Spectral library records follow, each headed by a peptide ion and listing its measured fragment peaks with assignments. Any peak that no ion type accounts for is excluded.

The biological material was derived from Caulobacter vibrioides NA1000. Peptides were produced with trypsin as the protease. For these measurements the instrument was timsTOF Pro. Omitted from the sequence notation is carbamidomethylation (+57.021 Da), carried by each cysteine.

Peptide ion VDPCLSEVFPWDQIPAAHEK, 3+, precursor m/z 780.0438
1) 284.138: 2 int(PW)
2) 312.153: 1 b3
3) 371.173: 1 int(PCL)
4) 377.196: 1 int(PAAH)
5) 396.186: 1 y3-NH3
6) 413.209: 2 y3
7) 438.735: 2 y8-NH3++
8) 472.183: 3 b4
9) 484.255: 1 y4
10) 486.204: 2 int(DPCL)
11) 527.226: 9 int(PWDQ)
12) 585.270: 5 b5
13) 587.249: 6 int(PCLSE)
14) 640.307: 2 int(PWDQI)
15) 652.340: 56 y6
16) 686.320: 10 int(PCLSEV)
17) 719.859: 3 y12++
18) 720.355: 4 y12++ isotope
19) 765.420: 3 y7
20) 801.336: 2 b7
21) 893.497: 1 y8
22) 900.409: 3 b8
23) 933.974: 3 y16++
24) 1008.512: 7 y9
25) 1047.482: 3 b9
26) 1177.586: 1 y10-NH3
27) 1194.600: 3 y10
28) 1291.639: 27 y11
29) 1753.860: 8 y15
30) 2124.023: 100 y18
Estimated confidence: 0.99